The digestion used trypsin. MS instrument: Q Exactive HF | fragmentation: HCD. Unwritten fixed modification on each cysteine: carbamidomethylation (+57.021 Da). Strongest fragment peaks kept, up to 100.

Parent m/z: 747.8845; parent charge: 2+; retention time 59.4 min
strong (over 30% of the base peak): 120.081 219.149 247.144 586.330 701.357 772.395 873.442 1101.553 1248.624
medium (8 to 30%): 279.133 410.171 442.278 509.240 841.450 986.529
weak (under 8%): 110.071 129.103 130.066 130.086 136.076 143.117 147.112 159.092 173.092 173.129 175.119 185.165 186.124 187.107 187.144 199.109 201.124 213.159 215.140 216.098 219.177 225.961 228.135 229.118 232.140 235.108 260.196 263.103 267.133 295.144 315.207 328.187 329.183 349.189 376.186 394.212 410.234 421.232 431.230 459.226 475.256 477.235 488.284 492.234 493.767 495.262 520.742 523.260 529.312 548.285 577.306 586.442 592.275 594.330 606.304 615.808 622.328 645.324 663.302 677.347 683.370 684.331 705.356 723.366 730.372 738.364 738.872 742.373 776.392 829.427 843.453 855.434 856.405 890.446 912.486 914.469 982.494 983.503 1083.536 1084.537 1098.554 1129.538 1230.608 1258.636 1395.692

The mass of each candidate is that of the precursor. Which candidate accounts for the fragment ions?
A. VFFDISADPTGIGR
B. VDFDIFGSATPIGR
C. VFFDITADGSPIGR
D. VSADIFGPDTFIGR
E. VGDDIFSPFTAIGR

C - VFFDITADGSPIGR.

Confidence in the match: confident, 99%
Annotation: {"y1": 175.119, "y2": 232.140, "y4": 442.278, "y5": 529.312, "y6": 586.330, "y7": 701.357, "y8": 772.395, "y9": 873.442, "y10": 986.529, "y10²⁺": 493.767, "y11": 1101.553, "y12": 1248.624, "y13": 1395.692, "b2": 247.144, "b3": 394.212, "b4": 509.240, "b5": 622.328, "b6": 723.366, "y7-NH3": 684.331, "y9-H2O": 855.434, "y11-H2O": 1083.536, "y11-NH3": 1084.537, "y12-H2O": 1230.608, "y12-H2O²⁺": 615.808, "b6-H2O": 705.356, "b7-H2O": 776.392, "a2": 219.149, "a5": 594.330, "prec-H2O²⁺": 738.872, "internal TA": 173.092, "internal IT-CO": 187.144, "internal DI-CO": 201.124, "internal IT": 215.140, "internal DI": 229.118, "internal FD-CO": 235.108, "internal FD": 263.103, "internal FF": 295.144, "internal FDI": 376.186, "internal FFD": 410.171, "internal FDIT": 477.235, "imm F": 120.081}